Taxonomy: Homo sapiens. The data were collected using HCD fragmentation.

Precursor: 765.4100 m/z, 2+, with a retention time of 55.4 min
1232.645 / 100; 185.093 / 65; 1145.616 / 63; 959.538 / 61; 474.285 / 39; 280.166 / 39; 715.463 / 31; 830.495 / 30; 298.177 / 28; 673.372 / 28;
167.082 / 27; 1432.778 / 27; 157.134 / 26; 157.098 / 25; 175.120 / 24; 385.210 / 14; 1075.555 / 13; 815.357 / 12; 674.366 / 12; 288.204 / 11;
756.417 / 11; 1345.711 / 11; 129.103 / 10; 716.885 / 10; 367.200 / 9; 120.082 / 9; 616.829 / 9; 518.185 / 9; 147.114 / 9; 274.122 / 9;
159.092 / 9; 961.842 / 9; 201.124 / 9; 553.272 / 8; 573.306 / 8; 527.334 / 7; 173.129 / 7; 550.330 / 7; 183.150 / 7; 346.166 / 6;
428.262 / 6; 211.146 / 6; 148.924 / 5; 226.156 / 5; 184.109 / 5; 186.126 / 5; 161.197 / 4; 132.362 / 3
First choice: PSISWEDIKWLR (prob. 99%)
Modifications: none
Elemental formula: C72H108N18O19
Matched intensity: 80%
Cleavages seen: 10 of 11
Organism: Homo sapiens
Observed mass: 1528.805 Da
Interpreted peaks: 157.098 [a2], 159.092 [Imm-W], 167.082 [b2-H2O], 173.129 [internal SI-CO], 175.120 [y1], 185.093 [b2], 201.124 [internal SI], 274.122 [internal SW], 280.166 [b3-H2O], 288.204 [y2], 298.177 [b3], 367.200 [b4-H2O], 385.210 [b4], 474.285 [y3], 553.272 [b5-H2O], 573.306 [y8++], 616.829 [y9++], 673.372 [y10++], 715.463 [y5], 716.885 [y11++], 756.417 [parent-H2O++], 815.357 [b7], 830.495 [y6], 959.538 [y7], 1145.616 [y8], 1232.645 [y9], 1432.778 [y11]